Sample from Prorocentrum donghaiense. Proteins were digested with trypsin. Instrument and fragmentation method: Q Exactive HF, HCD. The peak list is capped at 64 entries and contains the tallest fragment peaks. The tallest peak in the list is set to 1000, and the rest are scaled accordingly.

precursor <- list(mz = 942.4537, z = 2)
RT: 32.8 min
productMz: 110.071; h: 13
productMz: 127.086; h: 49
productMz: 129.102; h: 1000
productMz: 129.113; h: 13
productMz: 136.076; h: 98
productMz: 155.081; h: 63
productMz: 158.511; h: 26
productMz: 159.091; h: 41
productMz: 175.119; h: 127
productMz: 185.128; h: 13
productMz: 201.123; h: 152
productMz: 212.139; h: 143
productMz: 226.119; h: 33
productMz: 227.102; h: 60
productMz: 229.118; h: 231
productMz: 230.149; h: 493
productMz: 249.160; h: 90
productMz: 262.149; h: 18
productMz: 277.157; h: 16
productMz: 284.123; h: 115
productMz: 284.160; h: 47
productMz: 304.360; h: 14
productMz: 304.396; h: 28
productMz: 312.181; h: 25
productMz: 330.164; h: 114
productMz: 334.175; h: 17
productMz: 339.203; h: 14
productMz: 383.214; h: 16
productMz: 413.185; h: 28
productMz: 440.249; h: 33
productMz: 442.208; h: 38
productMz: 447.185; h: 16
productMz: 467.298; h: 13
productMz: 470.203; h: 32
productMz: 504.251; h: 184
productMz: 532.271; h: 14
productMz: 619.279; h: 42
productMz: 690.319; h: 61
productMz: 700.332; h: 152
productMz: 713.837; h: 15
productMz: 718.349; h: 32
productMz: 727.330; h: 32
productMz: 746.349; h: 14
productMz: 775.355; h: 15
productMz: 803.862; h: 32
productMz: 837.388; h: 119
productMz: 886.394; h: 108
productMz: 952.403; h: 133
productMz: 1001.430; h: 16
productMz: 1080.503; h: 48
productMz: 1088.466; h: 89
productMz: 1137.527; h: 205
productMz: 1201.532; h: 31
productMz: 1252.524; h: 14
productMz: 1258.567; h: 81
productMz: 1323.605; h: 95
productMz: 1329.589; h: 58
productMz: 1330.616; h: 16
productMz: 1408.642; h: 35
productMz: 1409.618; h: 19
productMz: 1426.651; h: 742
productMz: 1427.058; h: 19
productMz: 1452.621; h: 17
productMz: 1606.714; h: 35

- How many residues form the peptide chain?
  Length: 17 residues.

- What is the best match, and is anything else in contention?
  #1 DLTKPAGLSDADMWAHR | 0.99

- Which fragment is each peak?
  m/z 110.071: imm. H
m/z 129.113: imm. R
m/z 159.091: imm. W
m/z 175.119: y1
m/z 201.123: a2
m/z 226.119: internal PAG
m/z 229.118: b2
m/z 312.181: y2
m/z 330.164: b3
m/z 339.203: internal PAGL
m/z 383.214: y3
m/z 440.249: b4-H2O
m/z 700.332: y5
m/z 713.837: y13^2+
m/z 886.394: y7
m/z 1001.430: y8
m/z 1088.466: y9
m/z 1201.532: y10
m/z 1258.567: y11
m/z 1329.589: y12
m/z 1408.642: y13-H2O
m/z 1409.618: y13-NH3
m/z 1426.651: y13

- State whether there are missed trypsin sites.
  Missed sites: 0.